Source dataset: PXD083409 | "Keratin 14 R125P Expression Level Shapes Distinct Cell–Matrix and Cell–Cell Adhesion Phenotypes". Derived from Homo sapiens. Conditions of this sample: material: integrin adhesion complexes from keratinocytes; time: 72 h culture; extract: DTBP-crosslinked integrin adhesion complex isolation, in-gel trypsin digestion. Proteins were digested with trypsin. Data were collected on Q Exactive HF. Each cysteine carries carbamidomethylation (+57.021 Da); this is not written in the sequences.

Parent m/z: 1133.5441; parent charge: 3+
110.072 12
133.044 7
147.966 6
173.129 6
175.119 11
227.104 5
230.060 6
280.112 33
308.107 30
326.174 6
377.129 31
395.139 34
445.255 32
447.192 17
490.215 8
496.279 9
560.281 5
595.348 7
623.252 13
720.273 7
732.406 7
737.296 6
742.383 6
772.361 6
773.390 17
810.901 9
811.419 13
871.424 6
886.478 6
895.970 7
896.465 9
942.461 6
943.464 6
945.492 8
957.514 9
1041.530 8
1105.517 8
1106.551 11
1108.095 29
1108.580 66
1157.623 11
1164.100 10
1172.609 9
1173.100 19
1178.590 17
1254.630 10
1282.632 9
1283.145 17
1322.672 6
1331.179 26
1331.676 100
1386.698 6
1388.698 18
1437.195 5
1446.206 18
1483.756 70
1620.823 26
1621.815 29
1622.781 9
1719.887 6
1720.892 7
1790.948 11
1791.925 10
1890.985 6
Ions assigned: no assignments
Top hit: unassigned
Precursor neutral mass: 3397.610 Da